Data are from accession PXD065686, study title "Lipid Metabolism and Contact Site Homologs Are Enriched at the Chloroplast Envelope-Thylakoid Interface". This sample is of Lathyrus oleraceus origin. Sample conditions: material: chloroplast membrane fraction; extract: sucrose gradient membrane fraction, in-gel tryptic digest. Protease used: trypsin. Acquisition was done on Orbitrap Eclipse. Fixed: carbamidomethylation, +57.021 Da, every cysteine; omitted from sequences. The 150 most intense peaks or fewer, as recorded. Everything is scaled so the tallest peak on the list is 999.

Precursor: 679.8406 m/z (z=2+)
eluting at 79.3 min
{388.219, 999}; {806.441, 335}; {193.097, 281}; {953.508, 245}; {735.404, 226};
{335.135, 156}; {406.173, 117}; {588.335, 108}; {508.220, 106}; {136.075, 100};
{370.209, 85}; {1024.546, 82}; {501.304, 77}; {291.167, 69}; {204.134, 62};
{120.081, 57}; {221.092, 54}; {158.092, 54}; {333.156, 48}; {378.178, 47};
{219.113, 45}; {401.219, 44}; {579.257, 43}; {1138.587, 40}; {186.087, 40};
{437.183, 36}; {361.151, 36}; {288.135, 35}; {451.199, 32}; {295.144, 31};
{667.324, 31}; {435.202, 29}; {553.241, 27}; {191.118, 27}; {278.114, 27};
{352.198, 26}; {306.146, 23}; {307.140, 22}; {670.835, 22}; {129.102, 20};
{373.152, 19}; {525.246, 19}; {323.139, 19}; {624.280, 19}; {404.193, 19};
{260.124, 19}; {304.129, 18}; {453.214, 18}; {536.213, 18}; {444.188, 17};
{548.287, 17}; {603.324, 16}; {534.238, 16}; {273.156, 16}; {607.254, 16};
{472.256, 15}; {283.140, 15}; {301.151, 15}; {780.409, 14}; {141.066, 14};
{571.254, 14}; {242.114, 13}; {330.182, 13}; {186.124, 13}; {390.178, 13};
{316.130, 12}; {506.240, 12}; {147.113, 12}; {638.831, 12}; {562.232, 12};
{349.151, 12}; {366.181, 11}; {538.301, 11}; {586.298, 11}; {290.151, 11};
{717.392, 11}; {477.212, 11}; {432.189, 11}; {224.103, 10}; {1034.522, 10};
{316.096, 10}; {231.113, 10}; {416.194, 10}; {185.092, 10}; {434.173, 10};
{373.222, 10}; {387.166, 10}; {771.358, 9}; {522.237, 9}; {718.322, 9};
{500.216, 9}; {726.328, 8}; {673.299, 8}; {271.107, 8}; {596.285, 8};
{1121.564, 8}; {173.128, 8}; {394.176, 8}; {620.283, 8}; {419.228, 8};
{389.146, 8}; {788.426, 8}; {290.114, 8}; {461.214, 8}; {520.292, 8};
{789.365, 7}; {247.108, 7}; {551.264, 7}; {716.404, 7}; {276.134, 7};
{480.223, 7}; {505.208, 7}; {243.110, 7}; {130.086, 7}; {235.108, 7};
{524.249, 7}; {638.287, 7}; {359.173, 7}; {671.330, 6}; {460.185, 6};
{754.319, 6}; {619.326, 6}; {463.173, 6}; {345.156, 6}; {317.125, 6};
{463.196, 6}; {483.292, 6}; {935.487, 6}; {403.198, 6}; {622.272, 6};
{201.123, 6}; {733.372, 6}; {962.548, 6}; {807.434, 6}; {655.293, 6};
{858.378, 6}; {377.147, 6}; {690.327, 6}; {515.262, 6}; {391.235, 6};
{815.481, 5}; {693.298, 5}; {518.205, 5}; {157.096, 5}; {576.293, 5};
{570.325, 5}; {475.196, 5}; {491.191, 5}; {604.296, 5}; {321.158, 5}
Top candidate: GYNAFAFSIPSGK
How sure: 0.99
Chemical formula: C64H91N15O18; Monoisotopic mass: 1357.6667 Da; Precursor error: -0.0 ppm; Share of listed intensity explained: 77%; Source protein: Protein DETOXIFICATION (KIW84_074202, A0A9D4ZY97); Protein positions: 310-322; Organism: Pisum sativum; Order not shown by the fragments: G1-Y2
Peaks accounted for: y(1) (147.113), y(2) (204.134), y(3) (291.167), y(4) (388.219), y(5) (501.304), y(6) (588.335), y(7) (735.404), y(8) (806.441), y(9) (953.508), y(10) (1024.546), y(11) (1138.587), b(2) (221.092), b(3) (335.135), b(4) (406.173), b(5) (553.241), b(6) (624.280), b(8) (858.378), y(1)-H2O (129.102), y(1)-NH3 (130.086), y(2)-H2O (186.124), y(3)-H2O (273.156), y(4)-H2O (370.209), y(5)-H2O (483.292), y(6)-H2O (570.325), y(7)-H2O (717.392), y(8)-H2O (788.426), y(11)-NH3 (1121.564), b(3)-H2O (317.125), b(4)-NH3 (389.146), b(5)-NH3 (536.213), b(6)-NH3 (607.254), b(7)-NH3 (754.319), a(2) (193.097), a(3) (307.140), a(4) (378.178), a(5) (525.246), a(6) (596.285), parent-H2O++ (670.835), PS-CO internal (157.096), NA-CO internal (158.092), SI-CO internal (173.128), PS internal (185.092), NA internal (186.087), AF-CO internal (191.118), SI internal (201.123), AF internal (219.113), PSG-H2O internal (224.103), FS internal (235.108), PSG internal (242.114), YN internal (278.114), AFS-H2O internal (288.135), AFA internal (290.151), AFS internal (306.146), NAF internal (333.156), YNA internal (349.151), FAF internal (366.181), NAFA internal (404.193), AFSI internal (419.228), FAFS internal (453.214), Imm-F (120.081), Imm-Y (136.075), parent-H2O++ iso1 (671.330)